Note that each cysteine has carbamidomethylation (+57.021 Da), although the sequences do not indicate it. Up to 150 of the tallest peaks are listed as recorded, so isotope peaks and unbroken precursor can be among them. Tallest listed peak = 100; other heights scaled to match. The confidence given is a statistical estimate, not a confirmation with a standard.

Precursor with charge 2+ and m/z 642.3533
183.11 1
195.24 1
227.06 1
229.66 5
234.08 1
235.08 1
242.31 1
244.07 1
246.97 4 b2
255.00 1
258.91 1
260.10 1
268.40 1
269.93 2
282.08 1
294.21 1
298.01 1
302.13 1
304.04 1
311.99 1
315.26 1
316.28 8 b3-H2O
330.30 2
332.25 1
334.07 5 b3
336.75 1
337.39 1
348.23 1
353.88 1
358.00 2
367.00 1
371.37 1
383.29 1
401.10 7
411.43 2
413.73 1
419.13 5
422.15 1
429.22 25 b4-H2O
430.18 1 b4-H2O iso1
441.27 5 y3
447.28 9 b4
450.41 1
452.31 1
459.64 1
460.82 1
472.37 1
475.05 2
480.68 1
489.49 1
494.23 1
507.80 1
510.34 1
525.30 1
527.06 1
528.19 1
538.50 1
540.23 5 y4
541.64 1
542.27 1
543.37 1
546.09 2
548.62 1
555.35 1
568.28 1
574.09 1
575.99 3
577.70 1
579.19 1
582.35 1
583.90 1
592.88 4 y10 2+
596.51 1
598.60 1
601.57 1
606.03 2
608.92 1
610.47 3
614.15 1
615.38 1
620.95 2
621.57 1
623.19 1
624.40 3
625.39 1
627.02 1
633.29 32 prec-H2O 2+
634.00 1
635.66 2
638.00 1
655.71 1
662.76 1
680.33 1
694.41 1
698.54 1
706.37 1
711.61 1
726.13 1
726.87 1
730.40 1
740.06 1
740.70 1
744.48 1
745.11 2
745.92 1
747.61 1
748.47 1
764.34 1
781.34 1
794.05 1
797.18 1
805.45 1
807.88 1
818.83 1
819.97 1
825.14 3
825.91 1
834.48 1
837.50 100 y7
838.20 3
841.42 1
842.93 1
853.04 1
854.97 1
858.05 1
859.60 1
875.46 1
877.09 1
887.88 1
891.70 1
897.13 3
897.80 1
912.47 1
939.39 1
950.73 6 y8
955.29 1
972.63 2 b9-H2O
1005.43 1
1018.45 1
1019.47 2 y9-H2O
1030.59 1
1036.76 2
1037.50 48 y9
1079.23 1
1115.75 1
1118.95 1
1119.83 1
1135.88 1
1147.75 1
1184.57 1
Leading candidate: VM[Oxidation]SIPTVVFFK [90%]
Modified residues: oxidation on M2
Formula: C62H98N12O15S
Error: -5.8 ppm
Neutral mass: 1282.692 Da

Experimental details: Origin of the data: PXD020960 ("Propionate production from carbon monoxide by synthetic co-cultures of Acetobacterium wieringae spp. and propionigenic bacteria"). Species listed for the study: Acetobacterium wieringae and Anaerotignum neopropionicum DSM 3847. Sample conditions: strain: Acetobacterium wieringae strain JM + Anaerotignum neopropionicum DSM 3847; material: cell pellet; treatment: carbon monoxide with 20 mM acetate; medium: basal medium with 1 mM formate, 0.1 g/L yeast extract, 20 mM acetate, CO/N2/CO2 (50:30:20) headspace; time: day 15; extract: SDS lysate, in-gel trypsin digest; fraction: gel slice 2. Digestion was done with trypsin. Measured on LTQ Orbitrap (CID). Low-resolution MS/MS; allow 0.5 m/z on fragment masses.